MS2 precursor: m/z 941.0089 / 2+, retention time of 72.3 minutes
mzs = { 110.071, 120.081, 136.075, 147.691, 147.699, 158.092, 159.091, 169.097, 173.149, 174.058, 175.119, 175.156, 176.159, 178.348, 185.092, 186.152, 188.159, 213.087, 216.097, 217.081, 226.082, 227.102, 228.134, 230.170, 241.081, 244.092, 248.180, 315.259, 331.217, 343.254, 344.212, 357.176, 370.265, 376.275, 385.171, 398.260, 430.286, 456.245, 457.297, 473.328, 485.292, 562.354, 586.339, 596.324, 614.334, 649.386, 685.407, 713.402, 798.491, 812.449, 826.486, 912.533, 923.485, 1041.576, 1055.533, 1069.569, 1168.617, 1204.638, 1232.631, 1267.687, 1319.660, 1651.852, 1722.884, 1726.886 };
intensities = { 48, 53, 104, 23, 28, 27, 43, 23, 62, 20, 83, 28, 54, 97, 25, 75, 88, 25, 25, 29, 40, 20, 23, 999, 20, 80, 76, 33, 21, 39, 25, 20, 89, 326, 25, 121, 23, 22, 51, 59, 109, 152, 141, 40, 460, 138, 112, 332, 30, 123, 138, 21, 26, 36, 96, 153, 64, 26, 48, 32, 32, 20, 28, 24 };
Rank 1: (tmt)-PASEVINEYSWK(tmt) (0.99)
Mods: a TMT 6/10/11-plex tag on the N-terminus and a TMT 6/10/11-plex tag on K12; Calculated mass: 1880.0086 Da; Intensity explained: 78%; Bonds covered: 9 of 11; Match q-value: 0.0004; From protein: Vesicle transport protein USE1 (USE1, Q9NZ43); Residues: 53-64; Species: Homo sapiens; Observed mass: 1880.003 Da
Ions assigned:
230.170	whole tag
614.334	b4
713.402	b5
376.275	y1
1069.569	b8
562.354	y2
586.339	a4
649.386	y3
826.486	b6
812.449	y4
398.260	b2
685.407	a5
485.292	b3
136.075	Y immonium
1055.533	y6
370.265	a2
244.092	int NE
1168.617	y7
457.297	a3
1232.631	b9
159.091	W immonium
226.082	int NE-H2O
596.324	b4-H2O
1041.576	a8
1267.687	y8
1319.660	b10
798.491	a6
217.081	int SE
923.485	y5-H2O
1204.638	a9
216.097	int NE-CO
228.134	int IN
456.245	int EVIN
357.176	int INE

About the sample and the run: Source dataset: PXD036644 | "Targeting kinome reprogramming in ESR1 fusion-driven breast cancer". Species listed for the study: Homo sapiens and Mus musculus. The study profiles proteome, phosphoproteome and enriched kinome of estrogen receptor-positive breast cancer patient-derived xenograft tumors, including ESR1 fusion-driven models, to find kinase reprogramming that could be targeted. Tumors were compared in multiplexed TMT experiments with deep fractionation and by targeted kinobead assays. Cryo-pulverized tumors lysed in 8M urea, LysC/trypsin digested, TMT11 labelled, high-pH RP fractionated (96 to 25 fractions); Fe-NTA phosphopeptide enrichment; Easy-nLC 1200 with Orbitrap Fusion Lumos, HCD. Experimental condition: material: patient-derived xenograft tumor; clinical group: ER-positive breast cancer; fraction: 04. The protease here was trypsin. Fragmentation method: HCD.